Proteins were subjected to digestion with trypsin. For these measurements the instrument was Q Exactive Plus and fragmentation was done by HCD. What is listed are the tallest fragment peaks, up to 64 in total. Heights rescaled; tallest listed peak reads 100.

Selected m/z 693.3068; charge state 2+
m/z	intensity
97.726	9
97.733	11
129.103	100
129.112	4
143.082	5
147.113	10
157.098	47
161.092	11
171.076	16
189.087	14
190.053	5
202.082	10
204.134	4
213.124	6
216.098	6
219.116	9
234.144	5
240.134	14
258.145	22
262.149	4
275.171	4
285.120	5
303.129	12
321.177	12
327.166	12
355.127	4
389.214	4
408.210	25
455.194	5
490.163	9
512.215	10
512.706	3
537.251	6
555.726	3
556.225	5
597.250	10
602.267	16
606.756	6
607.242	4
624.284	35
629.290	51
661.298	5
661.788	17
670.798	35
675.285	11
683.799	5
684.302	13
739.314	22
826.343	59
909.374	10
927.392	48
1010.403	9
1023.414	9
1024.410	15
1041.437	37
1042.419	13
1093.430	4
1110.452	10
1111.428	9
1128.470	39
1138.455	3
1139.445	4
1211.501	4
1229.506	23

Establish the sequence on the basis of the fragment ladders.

Precursor m/z 693.3068, charge 2+, neutral mass 1384.599 Da.

y series (read from the C-terminus; start 19.018, water plus a proton):
y1 147.113: +128.095 = K
y2 234.144: +87.031 = S
y3 321.177: +87.033 = S
y4 408.210: +87.033 = S
y5 537.251: +129.041 = E
y6 624.284: +87.033 = S
y7 739.314: +115.030 = D
y8 826.343: +87.029 = S
y9 927.392: +101.049 = T
y10 1041.437: +114.045 = N
y11 1128.470: +87.033 = S
y12 1229.506: +101.036 = T
From the end of the y ladder to the whole peptide (MH+): 156.10 = a gap that may be R, or G + V (this step gives no order)

Beginning at a proton (1.007), read the b ions from the N-terminus:
b? 157.098: +156.091 = a gap that may be R, or G + V (this step gives no order)
b? 258.145: +101.047 = T

What the steps support is [gap 156.091]TSNTSDSESSSK; they leave the rest open.

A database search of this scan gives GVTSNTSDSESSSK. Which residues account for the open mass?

156.091 Da is GV, whose residues add up to 156.090.
Whole peptide: calculated 1384.595 Da, measured 1384.599.

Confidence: 99%
Explained peaks:
m/z 129.103: a2
m/z 147.113: y1
m/z 157.098: b2
m/z 161.092: internal TS-CO
m/z 171.076: internal TS-H2O
m/z 189.087: internal TS
m/z 202.082: internal SN
m/z 216.098: internal NT
m/z 234.144: y2
m/z 240.134: b3-H2O
m/z 258.145: b3
m/z 285.120: internal TSN-H2O
m/z 303.129: internal TSN
m/z 321.177: y3
m/z 327.166: b4-H2O
m/z 408.210: y4
m/z 455.194: y9-H2O^2+
m/z 512.215: y10-H2O^2+
m/z 512.706: y10-NH3^2+
m/z 537.251: y5
m/z 555.726: y11-H2O^2+
m/z 556.225: y11-NH3^2+
m/z 624.284: y6
m/z 629.290: b7-H2O
m/z 684.302: precursor-H2O^2+
m/z 739.314: y7
m/z 826.343: y8
m/z 909.374: y9-H2O
m/z 927.392: y9
m/z 1023.414: y10-H2O
m/z 1024.410: y10-NH3
m/z 1041.437: y10
m/z 1110.452: y11-H2O
m/z 1111.428: y11-NH3
m/z 1128.470: y11
m/z 1211.501: y12-H2O
m/z 1229.506: y12